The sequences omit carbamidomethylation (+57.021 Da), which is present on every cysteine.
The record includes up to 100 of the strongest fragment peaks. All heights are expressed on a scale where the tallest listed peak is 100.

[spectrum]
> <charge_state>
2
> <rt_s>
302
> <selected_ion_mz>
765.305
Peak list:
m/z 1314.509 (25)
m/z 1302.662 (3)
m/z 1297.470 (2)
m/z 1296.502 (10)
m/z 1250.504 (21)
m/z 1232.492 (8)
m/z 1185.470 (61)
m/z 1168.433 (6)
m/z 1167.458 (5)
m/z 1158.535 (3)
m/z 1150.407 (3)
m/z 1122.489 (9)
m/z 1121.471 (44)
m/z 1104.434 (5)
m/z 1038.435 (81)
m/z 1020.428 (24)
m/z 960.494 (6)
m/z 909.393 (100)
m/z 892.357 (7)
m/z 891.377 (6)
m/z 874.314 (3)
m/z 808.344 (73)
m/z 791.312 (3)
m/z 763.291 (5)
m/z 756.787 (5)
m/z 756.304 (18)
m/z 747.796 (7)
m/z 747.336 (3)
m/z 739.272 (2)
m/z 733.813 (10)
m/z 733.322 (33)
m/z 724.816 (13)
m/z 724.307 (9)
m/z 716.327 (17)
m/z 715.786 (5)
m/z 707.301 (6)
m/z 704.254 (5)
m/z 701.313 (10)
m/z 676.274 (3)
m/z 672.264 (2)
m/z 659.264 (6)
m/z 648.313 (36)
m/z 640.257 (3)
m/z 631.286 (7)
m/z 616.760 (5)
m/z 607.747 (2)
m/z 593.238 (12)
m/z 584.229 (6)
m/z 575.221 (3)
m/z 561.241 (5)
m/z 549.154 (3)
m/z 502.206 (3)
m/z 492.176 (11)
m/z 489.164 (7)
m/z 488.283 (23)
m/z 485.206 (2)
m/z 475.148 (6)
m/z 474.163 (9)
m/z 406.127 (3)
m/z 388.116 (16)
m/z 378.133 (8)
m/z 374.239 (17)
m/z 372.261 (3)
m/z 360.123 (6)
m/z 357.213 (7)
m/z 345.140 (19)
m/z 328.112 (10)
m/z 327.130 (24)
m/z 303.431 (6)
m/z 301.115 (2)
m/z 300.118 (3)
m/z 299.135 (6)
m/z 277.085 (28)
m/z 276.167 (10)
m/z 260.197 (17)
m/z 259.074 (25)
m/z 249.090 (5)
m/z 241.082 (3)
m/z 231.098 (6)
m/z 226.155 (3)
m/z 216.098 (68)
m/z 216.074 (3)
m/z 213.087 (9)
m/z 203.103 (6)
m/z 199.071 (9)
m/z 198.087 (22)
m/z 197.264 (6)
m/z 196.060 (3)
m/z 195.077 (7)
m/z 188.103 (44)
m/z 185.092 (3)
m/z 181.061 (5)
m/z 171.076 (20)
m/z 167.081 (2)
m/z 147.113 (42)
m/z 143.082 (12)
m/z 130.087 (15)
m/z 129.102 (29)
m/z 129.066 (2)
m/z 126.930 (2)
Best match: NTEM[Oxidation]ETCCNNIK
Chance of being right: 99%
Molecular formula: C57H96N18O25S3
Calculated mass: 1528.5956 Da
Cleavages seen: 10 of 11
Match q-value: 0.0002
Organism: Stylophora pistillata
Precursor neutral mass: 1528.595 Da
Fragment matches: y1 at 147.113, y2 at 260.197, y3 at 374.239, y4 at 488.283, y5 at 648.313, y6 at 808.344, y7 at 909.393, y8 at 1038.435, y9 at 1185.470, y9(2+) at 593.238, y10 at 1314.509, b2 at 216.098, b3 at 345.140, b4 at 492.176, y1-H2O at 129.102, y1-NH3 at 130.087, y3-NH3 at 357.213, y5-NH3 at 631.286, y6-NH3 at 791.312, y7-H2O at 891.377, y7-NH3 at 892.357, y8-H2O at 1020.428, y9-CH4SO at 1121.471, y9-H2O at 1167.458, y9-NH3 at 1168.433, y9-CH4SO(2+) at 561.241, y9-H2O(2+) at 584.229, y10-H2O at 1296.502, b2-H2O at 198.087, b2-NH3 at 199.071, b3-H2O at 327.130, b3-NH3 at 328.112, b4-H2O at 474.163, b4-NH3 at 475.148, b6-H2O at 704.254, a2 at 188.103, parent-H2O(2+) at 756.304, parent-NH3(2+) at 756.787, int TE-CO at 203.103, int TE-H2O at 213.087, int TE at 231.098, int EM[Oxidation]-CO at 249.090, int EM[Oxidation]-H2O at 259.074, int EM[Oxidation] at 277.085, int TEM[Oxidation]-H2O at 360.123, int TEM[Oxidation] at 378.133, int EM[Oxidation]E-H2O at 388.116, int EM[Oxidation]E at 406.127, int CNNI at 502.206, int CCNN at 549.154

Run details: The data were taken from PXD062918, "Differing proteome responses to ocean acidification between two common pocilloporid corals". Sample species: Stylophora pistillata. The digest was prepared with trypsin. Dissociation method: HCD.